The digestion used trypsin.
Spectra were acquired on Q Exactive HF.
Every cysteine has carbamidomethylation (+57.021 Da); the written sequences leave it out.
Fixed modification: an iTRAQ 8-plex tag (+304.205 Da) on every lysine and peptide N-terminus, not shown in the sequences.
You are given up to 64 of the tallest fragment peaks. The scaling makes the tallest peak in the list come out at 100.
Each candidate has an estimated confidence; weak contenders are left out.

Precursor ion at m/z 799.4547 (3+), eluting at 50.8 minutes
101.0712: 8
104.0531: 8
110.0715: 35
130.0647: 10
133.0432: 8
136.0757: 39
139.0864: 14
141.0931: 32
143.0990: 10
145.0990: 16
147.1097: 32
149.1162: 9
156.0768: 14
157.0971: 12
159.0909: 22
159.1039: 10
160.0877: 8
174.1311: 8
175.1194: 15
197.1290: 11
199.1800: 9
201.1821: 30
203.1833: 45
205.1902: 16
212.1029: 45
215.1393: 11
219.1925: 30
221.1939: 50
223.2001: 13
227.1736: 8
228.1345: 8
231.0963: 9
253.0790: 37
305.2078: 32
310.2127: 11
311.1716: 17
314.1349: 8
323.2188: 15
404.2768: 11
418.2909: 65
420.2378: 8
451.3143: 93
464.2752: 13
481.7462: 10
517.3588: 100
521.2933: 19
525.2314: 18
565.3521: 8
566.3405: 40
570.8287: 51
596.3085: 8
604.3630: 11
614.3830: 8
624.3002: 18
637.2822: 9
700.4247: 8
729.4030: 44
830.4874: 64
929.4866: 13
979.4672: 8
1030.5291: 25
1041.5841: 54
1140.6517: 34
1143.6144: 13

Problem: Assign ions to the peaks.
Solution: 451.3143 y1 +K, 566.3405 y2 +D, 729.4030 y3 +Y, 929.4866 y5 +EA, 1030.5291 y6 +T, 1143.6144 y7 +L, 418.2909 b1 +I, 517.3588 b2 +V, 830.4874 b5 +PTD, 1041.5841 b7 +PN, 1140.6517 b8 +V, 311.1716 int(PNV), 314.1349 int(PTD), 136.0757 imm(Y), 305.2078 intact tag

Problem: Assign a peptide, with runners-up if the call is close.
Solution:
  IVPTDPNVILTEAYDK (high)

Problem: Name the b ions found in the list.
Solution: b1, b2, b5, b7 and b8.